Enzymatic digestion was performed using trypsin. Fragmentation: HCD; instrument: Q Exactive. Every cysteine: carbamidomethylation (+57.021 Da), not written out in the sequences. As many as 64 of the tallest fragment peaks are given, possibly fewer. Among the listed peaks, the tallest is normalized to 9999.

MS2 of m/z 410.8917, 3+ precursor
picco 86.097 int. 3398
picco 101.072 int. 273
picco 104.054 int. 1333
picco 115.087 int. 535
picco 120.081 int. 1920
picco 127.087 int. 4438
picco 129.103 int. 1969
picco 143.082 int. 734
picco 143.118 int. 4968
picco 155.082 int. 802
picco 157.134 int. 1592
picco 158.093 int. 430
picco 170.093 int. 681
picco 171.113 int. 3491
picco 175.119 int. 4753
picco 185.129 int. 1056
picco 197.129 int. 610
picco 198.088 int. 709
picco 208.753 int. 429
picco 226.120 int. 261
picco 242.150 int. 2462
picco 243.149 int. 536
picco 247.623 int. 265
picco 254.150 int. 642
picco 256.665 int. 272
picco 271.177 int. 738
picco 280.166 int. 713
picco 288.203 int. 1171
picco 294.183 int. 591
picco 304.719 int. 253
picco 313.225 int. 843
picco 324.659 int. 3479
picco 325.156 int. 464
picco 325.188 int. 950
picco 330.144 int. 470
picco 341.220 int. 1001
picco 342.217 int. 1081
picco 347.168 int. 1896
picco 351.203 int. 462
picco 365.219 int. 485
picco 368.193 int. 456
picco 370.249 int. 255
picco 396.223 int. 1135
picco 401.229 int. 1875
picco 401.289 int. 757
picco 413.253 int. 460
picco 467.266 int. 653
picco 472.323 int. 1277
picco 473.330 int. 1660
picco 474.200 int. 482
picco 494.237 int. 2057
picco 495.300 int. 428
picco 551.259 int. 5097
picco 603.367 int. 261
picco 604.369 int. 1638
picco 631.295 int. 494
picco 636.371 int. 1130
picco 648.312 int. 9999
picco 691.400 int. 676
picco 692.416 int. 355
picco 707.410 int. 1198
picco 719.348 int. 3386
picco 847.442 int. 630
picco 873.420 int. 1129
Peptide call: VAAVK[Carbamyl]APGFGDR (probable)
Mods: carbamylation on K5
Calculated monoisotopic mass: 1229.6517 Da
Bond coverage: 9 of 11
Precursor neutral mass: 1229.653 Da
Residues the ladder does not order: V1-A2, G10-D11
Ion assignments: 175.119 y1, 347.168 y3, 494.237 y4, 247.623 y4 2+, 551.259 y5, 648.312 y6, 324.659 y6 2+, 719.348 y7, 171.113 b2, 242.150 b3, 341.220 b4, 256.665 b5 2+, 158.093 y1-NH3, 330.144 y3-NH3, 873.420 y8-NH3, 143.118 a2, 313.225 a4, 115.087 int AA-CO, 127.087 int PG-CO, 143.082 int AA, 155.082 int PG, 226.120 int APG, 271.177 int VK[Carbamyl], 342.217 int AVK[Carbamyl], 413.253 int AAVK[Carbamyl], 474.200 int PGFGD, 120.081 imm F